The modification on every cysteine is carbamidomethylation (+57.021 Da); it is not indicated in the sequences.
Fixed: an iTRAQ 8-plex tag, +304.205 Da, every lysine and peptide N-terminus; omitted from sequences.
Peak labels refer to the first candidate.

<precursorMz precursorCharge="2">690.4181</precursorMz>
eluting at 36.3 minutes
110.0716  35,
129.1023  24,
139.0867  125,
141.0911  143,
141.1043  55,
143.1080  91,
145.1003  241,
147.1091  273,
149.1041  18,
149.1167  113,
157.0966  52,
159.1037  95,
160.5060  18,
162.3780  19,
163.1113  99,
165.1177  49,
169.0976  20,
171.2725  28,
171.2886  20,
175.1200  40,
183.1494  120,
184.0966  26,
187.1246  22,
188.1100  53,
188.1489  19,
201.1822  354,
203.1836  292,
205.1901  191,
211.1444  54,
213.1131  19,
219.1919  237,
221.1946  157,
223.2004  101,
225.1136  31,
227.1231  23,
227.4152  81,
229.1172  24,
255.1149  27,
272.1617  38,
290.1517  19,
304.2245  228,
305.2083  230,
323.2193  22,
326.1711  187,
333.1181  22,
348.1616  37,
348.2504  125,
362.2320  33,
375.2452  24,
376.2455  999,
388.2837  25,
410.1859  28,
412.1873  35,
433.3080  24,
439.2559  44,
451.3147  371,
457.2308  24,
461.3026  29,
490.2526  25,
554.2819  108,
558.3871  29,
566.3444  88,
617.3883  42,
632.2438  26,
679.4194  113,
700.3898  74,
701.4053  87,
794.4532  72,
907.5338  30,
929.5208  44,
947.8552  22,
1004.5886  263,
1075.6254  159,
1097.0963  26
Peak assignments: 451.3147: y1 | 566.3444: y2 | 679.4194: y3 | 794.4532: y4 | 907.5338: y5 | 1004.5886: y6 | 376.2455: b1 | 701.4053: b4 | 929.5208: b6 | 433.3080: y1-H2O | 348.2504: a1 | 558.3871: a3 | 326.1711: internal PLD | 554.2819: internal PLDLD | 305.2083: whole tag
Best match: APLDLDK (very strong)
Theoretical neutral mass: 1378.8281 Da
Mass error: -4.7 ppm
Matched intensity: 39%
Measured neutral mass: 1378.822 Da

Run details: organism=Capra hircus. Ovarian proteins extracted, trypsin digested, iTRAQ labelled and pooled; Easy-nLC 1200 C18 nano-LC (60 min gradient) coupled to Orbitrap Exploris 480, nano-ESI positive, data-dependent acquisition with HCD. Proteins were digested with trypsin.